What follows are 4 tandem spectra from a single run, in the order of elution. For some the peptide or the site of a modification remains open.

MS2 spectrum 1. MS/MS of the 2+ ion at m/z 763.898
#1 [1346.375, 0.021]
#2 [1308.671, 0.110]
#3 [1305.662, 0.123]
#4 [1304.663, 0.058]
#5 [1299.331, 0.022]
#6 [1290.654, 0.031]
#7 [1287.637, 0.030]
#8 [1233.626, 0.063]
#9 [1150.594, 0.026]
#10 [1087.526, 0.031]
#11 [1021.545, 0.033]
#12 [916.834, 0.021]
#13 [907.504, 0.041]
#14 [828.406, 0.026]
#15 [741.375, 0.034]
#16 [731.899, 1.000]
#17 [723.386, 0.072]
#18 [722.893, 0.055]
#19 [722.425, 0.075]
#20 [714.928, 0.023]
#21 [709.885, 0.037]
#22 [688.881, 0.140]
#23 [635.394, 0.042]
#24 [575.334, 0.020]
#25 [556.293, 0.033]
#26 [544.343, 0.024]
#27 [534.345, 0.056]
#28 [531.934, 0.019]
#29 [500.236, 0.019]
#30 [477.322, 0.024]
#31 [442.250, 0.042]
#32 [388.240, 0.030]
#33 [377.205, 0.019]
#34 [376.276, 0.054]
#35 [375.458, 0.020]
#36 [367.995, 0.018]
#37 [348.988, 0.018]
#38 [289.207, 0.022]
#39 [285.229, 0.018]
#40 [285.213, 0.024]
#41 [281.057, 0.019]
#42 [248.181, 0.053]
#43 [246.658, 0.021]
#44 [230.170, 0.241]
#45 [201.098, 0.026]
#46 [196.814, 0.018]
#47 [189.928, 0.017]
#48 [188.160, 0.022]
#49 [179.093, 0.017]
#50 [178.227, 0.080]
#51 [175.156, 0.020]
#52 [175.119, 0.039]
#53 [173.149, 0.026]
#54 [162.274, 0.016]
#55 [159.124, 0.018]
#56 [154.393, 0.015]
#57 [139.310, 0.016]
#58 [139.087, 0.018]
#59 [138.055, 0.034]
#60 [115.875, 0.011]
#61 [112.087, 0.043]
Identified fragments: 376.28 (y1); 477.32 (y2); 534.35 (y3); 635.39 (y4); 722.43 (y5); 907.50 (y7); 1021.55 (y8); 1150.59 (y9); 377.21 (b1); 442.25 (b2-CH4SO); 556.29 (b3-CH4SO); 741.38 (b5-CH4SO); 828.41 (b6-CH4SO); 1087.53 (b9-CH4SO); 731.90 (precursor-CH4SO(2+)); 230.17 (cleaved tag)
First choice: [TMT6plex]-M[Oxidation]ENGQSTGTK[TMT6plex] (90%)
Modifications: a TMT 6/10/11-plex tag on the N-terminus, oxidation on M1 and a TMT 6/10/11-plex tag on K10
Calculated monoisotopic mass: 1525.7812 Da
Bond coverage: 8 of 9
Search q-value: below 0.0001
Measured neutral mass: 1525.781 Da

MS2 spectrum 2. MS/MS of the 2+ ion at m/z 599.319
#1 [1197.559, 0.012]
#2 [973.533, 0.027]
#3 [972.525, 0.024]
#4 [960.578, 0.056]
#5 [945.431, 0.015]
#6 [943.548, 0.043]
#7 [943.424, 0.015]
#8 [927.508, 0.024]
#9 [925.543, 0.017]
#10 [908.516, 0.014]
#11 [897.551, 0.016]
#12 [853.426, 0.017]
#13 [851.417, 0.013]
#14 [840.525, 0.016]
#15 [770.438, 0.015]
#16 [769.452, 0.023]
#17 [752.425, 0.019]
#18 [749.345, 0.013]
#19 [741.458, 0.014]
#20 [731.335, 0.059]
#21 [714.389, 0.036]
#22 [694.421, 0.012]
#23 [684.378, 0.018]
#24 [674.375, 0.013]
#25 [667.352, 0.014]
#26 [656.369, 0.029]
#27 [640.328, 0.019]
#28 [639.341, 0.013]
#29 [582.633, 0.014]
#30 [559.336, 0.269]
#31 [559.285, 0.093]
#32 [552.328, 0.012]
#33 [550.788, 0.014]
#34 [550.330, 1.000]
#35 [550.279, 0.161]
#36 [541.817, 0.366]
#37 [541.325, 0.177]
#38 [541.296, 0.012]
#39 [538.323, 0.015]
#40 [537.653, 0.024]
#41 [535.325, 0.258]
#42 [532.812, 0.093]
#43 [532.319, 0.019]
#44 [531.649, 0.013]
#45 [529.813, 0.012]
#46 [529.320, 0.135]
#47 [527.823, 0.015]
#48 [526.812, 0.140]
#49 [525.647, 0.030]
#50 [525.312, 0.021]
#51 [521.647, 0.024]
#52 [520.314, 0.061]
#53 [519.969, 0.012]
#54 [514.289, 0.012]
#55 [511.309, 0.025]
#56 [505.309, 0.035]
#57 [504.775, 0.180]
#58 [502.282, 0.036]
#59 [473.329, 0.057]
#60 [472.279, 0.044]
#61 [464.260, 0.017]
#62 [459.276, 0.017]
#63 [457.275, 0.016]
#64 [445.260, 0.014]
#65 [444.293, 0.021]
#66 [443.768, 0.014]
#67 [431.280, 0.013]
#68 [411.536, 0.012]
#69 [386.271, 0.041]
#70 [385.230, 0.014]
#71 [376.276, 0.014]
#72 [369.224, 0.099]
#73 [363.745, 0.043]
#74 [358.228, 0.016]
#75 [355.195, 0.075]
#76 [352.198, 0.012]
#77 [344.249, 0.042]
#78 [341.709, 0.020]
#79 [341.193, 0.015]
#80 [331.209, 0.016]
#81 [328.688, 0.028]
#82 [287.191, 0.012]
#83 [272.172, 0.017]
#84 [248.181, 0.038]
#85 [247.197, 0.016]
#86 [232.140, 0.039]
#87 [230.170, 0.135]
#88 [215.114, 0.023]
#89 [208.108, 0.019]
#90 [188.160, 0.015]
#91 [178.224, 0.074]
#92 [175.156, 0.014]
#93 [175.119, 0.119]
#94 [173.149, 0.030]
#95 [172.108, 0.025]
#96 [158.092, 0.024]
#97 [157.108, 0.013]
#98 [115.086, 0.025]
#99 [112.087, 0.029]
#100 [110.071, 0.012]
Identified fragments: 175.12 (y1); 232.14 (y2); 331.21 (y3); 444.29 (y4); 386.27 (b1); 157.11 (y1-H2O); 158.09 (y1-NH3); 215.11 (y2-NH3); 714.39 (y7-H3PO4); 656.37 (b4-H3PO4); 328.69 (b4-H3PO4(2+)); 769.45 (b5-H3PO4); 385.23 (b5-H3PO4(2+)); 925.54 (b7-H3PO4); 550.33 (precursor-H3PO4(2+)); 112.09 (R-NH3 immonium); 230.17 (cleaved tag)
First choice: [TMT6plex]-RNSS[Phospho]LVGR (60%) or [TMT6plex]-RNS[Phospho]SLVGR (40%)
Localization is not certain.
Measured neutral mass: 1196.623 Da

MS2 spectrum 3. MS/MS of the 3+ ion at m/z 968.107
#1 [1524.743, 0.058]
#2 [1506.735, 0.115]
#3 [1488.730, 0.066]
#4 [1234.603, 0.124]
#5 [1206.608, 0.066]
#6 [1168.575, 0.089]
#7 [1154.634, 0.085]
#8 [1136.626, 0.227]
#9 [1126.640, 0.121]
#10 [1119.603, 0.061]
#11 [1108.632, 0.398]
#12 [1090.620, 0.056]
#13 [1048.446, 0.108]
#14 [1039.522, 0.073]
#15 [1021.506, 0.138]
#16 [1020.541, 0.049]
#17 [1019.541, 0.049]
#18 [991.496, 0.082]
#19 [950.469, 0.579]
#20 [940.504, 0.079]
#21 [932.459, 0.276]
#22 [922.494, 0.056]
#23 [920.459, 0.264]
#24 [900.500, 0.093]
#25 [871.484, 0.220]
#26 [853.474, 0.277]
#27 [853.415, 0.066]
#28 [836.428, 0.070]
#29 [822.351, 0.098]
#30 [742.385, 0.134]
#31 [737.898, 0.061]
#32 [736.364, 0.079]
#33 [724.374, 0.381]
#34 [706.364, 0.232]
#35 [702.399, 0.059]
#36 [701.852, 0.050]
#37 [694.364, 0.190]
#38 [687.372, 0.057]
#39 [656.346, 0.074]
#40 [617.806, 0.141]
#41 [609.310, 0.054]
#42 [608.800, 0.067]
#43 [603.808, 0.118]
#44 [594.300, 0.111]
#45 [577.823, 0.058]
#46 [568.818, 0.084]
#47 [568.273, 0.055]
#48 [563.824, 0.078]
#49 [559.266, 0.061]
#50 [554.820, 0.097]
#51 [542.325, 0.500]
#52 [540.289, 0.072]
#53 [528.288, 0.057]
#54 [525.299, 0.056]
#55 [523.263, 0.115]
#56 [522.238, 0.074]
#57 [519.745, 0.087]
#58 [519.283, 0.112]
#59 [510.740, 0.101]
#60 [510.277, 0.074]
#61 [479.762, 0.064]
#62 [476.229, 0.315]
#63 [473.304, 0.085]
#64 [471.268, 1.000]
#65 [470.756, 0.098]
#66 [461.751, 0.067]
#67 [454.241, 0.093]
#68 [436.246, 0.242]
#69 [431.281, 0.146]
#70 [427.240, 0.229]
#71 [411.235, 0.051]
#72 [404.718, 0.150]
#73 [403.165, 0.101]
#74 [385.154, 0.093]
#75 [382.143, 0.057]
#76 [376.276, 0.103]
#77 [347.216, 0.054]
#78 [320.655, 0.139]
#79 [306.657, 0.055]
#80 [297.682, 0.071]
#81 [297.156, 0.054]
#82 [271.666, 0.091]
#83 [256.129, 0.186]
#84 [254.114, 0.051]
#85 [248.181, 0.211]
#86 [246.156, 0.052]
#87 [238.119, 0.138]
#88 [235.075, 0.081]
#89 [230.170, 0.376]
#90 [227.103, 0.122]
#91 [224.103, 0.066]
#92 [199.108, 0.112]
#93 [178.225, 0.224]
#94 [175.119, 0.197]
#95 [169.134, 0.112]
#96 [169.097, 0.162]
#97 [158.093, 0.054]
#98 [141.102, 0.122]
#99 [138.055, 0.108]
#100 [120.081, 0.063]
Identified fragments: 175.12 (y1); 246.16 (y2); 471.27 (y5); 822.35 (y8); 1048.45 (y10); 473.30 (b2); 320.66 (b3(2+)); 836.43 (b5); 476.23 (b6(2+)); 519.75 (b7(2+)); 568.27 (b8(2+)); 1234.60 (b9); 617.81 (b9(2+)); 701.85 (b11(2+)); 158.09 (y1-NH3); 454.24 (y5-NH3); 540.29 (y6-H3PO4); 724.37 (y8-H3PO4); 403.17 (y8-NH3(2+)); 853.42 (y9-H3PO4); 950.47 (y10-H3PO4); 1021.51 (y11-H3PO4); 1168.58 (y12-H3PO4); 542.33 (b3-H3PO4); 271.67 (b3-H3PO4(2+)); 853.47 (b6-H3PO4); 427.24 (b6-H3PO4(2+)); 940.50 (b7-H3PO4); 470.76 (b7-H3PO4(2+)); 510.74 (b7-H2O(2+)); 519.28 (b8-H3PO4(2+)); 559.27 (b8-H2O(2+)); 1136.63 (b9-H3PO4); 568.82 (b9-H3PO4(2+)); 608.80 (b9-H2O(2+)); 736.36 (b12-H2O(2+)); 1206.61 (a9); 141.10 (internal PA-CO); 169.10 (internal PA); 199.11 (internal PE-CO); 227.10 (internal PE); 235.08 (internal SM[Oxidation]); 238.12 (internal PAS-H2O); 256.13 (internal PAS); 297.16 (internal PGAA); 382.14 (internal SM[Oxidation]F); 120.08 (F immonium); 230.17 (cleaved tag)
First choice: [TMT6plex]-SRS[Phospho]PVDSPVPASM[Oxidation]FAPEPSS[Phospho]PGAAR (95%)
Modifications: a TMT 6/10/11-plex tag on the N-terminus, phosphorylation on S3, oxidation on M13 and phosphorylation on S20
Calculated monoisotopic mass: 2901.2972 Da
Bond coverage: 13 of 24
Measured neutral mass: 2901.299 Da

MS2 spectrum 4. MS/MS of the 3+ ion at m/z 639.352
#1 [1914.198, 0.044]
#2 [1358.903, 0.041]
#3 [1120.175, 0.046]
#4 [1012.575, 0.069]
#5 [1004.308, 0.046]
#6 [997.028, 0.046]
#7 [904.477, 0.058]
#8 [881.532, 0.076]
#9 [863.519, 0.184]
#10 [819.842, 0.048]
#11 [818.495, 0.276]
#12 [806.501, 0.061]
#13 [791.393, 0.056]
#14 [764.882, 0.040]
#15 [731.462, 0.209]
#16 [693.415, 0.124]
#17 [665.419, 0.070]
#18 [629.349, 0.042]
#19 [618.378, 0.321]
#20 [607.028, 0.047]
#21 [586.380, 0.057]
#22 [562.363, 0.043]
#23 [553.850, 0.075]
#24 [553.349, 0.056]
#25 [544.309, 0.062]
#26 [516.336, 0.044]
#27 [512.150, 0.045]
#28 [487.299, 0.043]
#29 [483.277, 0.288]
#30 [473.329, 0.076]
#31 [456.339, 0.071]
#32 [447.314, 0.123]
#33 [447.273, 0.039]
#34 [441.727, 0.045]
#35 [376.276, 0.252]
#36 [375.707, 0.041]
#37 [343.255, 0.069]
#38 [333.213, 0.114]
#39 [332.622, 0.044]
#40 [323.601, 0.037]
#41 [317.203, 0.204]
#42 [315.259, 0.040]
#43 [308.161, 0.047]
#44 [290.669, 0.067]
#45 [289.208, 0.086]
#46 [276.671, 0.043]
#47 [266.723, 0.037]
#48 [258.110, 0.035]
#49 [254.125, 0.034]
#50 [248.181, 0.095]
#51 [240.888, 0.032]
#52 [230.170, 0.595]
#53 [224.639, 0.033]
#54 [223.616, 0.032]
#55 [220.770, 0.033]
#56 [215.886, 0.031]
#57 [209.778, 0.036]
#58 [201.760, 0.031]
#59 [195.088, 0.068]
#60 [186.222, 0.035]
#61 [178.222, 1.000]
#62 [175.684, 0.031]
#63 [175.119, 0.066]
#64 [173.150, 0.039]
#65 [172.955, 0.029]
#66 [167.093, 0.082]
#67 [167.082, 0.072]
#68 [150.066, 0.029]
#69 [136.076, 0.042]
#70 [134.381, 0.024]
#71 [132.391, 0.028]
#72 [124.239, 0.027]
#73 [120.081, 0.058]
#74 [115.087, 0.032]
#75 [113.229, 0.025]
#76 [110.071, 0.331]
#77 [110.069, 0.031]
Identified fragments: 376.28 (y1); 447.31 (y2); 618.38 (y4); 731.46 (y5); 818.50 (y6); 1012.58 (y8); 317.20 (b1); 791.39 (b5); 904.48 (b6); 483.28 (b3-H3PO4); 693.42 (b5-H3PO4); 806.50 (b6-H3PO4); 863.52 (b7-H3PO4); 544.31 (b9-H3PO4(2+)); 289.21 (a1); 110.07 (H immonium); 230.17 (cleaved tag)
First choice: [TMT6plex]-SPS[Phospho]PLLGHSLGNAK[TMT6plex] (98%)
Modifications: a TMT 6/10/11-plex tag on the N-terminus, phosphorylation on S3 and a TMT 6/10/11-plex tag on K14
Calculated monoisotopic mass: 1915.0334 Da
Bond coverage: 8 of 13
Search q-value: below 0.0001
Measured neutral mass: 1915.034 Da

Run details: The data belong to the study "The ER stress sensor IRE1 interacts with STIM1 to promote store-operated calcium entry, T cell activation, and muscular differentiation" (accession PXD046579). This one is from Mus musculus. Phosphoproteomic comparison of IRE1 knockout mouse embryonic fibroblasts with knockout cells re-expressing HA-tagged IRE1, grown in 25 mM glucose medium. Biological replicates of both genotypes were TMT-labelled, pooled and analysed in a single multiplexed run after phosphopeptide enrichment. Lysis, trypsin digestion, TMT labelling, pooling, Fe-NTA phosphopeptide enrichment; nanoLC C18 180 min gradient on Orbitrap Fusion Lumos, DDA with HCD MS2 in Orbitrap. Conditions of this sample: strain: mouse embryonic fibroblasts; material: cells; medium: 25 mM glucose medium; extract: Fe-NTA phosphopeptide enrichment; mixed genotypes: IRE1 knockout and IRE1 knockout with IRE1-HA re-expression. Digestion: trypsin. Instrument: Orbitrap Fusion Lumos, HCD.